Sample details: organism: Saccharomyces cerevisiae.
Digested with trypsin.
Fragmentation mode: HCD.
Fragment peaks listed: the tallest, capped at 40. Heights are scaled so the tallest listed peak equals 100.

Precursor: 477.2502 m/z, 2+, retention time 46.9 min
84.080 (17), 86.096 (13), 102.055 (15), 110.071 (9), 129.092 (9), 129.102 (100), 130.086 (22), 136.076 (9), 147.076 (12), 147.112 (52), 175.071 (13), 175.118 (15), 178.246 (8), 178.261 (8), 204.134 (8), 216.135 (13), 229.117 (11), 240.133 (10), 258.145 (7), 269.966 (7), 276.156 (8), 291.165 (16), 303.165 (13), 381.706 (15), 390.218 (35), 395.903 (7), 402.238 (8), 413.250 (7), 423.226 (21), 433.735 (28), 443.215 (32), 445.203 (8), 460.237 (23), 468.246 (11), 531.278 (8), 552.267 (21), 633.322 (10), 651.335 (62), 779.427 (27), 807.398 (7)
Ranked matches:
1. SSKVEFEK [secure]
PTMs: none | Theoretical neutral mass: 952.4866 Da | Matched intensity: 73%
Peak assignments: y1+ 147.112; y2+ 276.156; y3+ 423.226; y4+ 552.267; y5+ 651.335; y6+ 779.427; y6++ 390.218; y7++ 433.735; b2+ 175.071; b3+ 303.165; b4+ 402.238; b5+ 531.278; y1-H2O+ 129.102; y1-NH3+ 130.086; y2-H2O+ 258.145; y5-H2O+ 633.322; y6-NH3++ 381.706; a2+ 147.076; prec-H2O++ 468.246; internal SK 216.135; internal VE 229.117; imm K-NH3 84.080; imm E 102.055